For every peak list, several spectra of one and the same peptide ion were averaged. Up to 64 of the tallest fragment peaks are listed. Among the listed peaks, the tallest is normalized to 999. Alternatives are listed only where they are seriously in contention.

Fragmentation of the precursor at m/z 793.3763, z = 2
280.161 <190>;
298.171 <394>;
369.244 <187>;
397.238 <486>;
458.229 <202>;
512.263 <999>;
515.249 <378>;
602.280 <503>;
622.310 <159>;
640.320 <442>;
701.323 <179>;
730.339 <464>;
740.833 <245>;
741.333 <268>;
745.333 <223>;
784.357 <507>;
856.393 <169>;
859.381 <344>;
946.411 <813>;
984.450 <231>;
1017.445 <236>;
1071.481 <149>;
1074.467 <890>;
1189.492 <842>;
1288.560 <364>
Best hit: PSIVDGASEQSGPEGR
Posterior probability: 99%
Modified residues: none
Fragment annotation: 458.229 -> y4 | 515.249 -> y5 | 602.280 -> y6 | 730.339 -> y7 | 859.381 -> y8 | 946.411 -> y9 | 1017.445 -> y10 | 1074.467 -> y11 | 1189.492 -> y12 | 1288.560 -> y13 | 701.323 -> y14++ | 298.171 -> b3 | 397.238 -> b4 | 512.263 -> b5 | 640.320 -> b7 | 856.393 -> b9 | 984.450 -> b10 | 1071.481 -> b11 | 280.161 -> b3-H2O | 622.310 -> b7-H2O | 369.244 -> a4 | 784.357 -> p-H2O++

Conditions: Sample source (organism): Zea mays. Fragmented by CID.